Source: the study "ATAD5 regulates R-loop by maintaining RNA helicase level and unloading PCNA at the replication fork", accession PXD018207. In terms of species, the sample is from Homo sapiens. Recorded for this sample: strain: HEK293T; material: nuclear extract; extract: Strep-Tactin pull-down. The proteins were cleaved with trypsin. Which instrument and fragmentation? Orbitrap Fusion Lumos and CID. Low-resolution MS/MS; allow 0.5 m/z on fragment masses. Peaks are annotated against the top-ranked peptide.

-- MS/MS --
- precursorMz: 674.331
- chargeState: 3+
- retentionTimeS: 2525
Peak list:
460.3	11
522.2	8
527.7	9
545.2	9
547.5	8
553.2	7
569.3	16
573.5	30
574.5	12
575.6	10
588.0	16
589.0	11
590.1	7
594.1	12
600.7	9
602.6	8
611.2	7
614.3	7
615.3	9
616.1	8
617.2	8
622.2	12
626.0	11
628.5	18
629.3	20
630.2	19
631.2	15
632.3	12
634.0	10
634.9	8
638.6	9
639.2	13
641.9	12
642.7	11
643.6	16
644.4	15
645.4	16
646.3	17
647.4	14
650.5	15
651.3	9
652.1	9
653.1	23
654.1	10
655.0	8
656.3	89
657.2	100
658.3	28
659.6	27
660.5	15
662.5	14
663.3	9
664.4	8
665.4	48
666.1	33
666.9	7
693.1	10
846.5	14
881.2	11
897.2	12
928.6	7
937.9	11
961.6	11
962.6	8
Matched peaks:
460.3 → y4
573.5 → y5
574.5 → y5+i
588.0 → b10^2
846.5 → y7
881.2 → b15^2
961.6 → y8
962.6 → y8+i
ID: LDNSRDLNMDC(cam)IIAEIK as its M+1 isotope 10%; else LDNSRDLN(deam)MDC(cam)IIAEIK 10%; else LDNSR(cit)DLNMDC(cam)IIAEIK 5%
Observed mass: 2019.971 Da (M+1 peak)